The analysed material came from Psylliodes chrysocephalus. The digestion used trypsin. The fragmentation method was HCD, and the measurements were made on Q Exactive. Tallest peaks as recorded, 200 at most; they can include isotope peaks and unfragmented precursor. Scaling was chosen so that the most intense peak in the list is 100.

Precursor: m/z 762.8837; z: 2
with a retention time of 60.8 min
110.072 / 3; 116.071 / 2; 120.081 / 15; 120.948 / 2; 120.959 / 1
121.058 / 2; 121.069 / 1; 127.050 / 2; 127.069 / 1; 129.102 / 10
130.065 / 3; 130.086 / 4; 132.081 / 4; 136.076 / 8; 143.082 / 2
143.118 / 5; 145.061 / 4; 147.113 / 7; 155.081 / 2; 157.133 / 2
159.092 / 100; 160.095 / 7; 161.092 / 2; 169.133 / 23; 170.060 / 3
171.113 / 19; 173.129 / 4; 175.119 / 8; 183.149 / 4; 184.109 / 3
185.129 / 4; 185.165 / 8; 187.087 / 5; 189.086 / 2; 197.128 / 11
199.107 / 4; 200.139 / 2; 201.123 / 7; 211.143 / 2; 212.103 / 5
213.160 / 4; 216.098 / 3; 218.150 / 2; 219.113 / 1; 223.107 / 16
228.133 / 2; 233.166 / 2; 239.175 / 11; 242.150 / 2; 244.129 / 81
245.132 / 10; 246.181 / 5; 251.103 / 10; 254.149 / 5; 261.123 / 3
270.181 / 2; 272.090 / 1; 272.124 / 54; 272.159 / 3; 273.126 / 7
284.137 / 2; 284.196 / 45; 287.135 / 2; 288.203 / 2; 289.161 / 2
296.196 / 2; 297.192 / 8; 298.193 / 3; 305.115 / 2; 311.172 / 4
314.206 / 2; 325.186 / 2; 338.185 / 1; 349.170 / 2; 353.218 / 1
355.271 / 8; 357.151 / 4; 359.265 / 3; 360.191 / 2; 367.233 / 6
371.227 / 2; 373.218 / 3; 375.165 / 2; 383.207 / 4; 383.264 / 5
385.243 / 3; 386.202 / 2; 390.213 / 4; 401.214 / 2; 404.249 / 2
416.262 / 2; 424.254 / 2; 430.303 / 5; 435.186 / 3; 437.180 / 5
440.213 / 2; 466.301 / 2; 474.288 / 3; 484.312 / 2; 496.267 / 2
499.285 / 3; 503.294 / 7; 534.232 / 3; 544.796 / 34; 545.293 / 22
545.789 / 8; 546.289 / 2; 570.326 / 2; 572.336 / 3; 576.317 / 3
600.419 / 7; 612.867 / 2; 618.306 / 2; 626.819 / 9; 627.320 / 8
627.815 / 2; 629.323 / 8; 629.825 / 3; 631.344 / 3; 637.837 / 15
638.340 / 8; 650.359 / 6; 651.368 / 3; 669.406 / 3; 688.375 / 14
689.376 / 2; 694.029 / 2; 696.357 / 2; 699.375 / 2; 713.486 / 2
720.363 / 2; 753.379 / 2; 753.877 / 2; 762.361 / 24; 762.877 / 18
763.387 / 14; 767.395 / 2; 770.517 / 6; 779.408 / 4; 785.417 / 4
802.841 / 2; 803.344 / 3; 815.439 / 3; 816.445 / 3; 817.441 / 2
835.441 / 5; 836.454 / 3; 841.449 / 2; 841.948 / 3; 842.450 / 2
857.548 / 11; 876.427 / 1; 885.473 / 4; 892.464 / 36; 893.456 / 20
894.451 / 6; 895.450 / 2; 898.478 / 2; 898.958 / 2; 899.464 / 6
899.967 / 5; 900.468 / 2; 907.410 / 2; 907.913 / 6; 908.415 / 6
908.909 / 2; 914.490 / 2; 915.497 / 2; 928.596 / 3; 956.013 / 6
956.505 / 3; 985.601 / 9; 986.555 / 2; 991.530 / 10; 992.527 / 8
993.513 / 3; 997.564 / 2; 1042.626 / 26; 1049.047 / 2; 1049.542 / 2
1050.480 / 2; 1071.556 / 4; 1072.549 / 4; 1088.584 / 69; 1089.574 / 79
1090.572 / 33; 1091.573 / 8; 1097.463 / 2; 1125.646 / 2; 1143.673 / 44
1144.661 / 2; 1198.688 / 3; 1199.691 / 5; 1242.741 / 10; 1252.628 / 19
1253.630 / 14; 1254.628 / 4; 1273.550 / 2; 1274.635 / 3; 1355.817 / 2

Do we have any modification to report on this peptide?
The answer is no.

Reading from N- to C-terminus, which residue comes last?
Arginine, i.e. R.

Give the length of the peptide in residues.
It contains 13 residues.

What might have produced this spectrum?
SYWPVGFGQLTNR 99%

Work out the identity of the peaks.
F immonium 120.081
Y immonium 136.076
W immonium 159.092
W immonium isotope 160.095
y1 175.119
a2 223.107
b2 251.103
PVG internal 254.149
y2 289.161
WPV internal 383.207
y3 390.213
b3 437.180
y9++ 496.267
y4 503.294
b4 534.232
y10++ 544.796
y10++ isotope 545.293
y11-NH3++ 629.323
y11-NH3++ isotope 629.825
y11++ 637.837
y11++ isotope 638.340
y6 688.375
y6 isotope 689.376
prec-H2O++ 753.877
y7 835.441
y8 892.464
y9 991.530
y9 isotope 992.527
y10-NH3 1071.556
y10 1088.584
Likely interfering peptide: VALVTGGASGIGLAIVK (2+), giving y1 147.113, b2 171.113, y2 246.181, b3 284.196, y3 359.265, b4 383.264, y4 430.303, b5 484.312, y8 770.517, y9 857.548, y11 985.601, y12 1042.626, y13 1143.673, y14 1242.741, y15 1355.817